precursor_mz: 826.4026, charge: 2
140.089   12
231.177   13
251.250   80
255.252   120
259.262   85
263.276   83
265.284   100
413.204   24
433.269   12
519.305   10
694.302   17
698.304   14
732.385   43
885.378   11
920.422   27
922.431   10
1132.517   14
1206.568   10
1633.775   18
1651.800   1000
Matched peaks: 920.422 y(9)+, 1132.517 y(11)+ +PD, 433.269 b(1)+ +[TMTpro]-Q, 732.385 b(4)+ +SPD, 1651.800 prec+
Rank 1: [TMTpro]-QSPDGSC[Carbamidomethyl]SVPSAR (0.90)
PTMs: a TMTpro tag on the N-terminus and carbamidomethylation on C7; Elemental formula: C60[13C]7H111N19[15N]2O25S; Mass error: -3.0 ppm

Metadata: Sample: Cricetulus griseus. Sample details: run type: fraction series; strain: CHO-K1 GS; material: cells; extract: tryptic peptides, high pH reversed-phase fraction; fraction: fraction 2. Cleavage enzyme: trypsin. Acquisition was done on timsTOF Pro.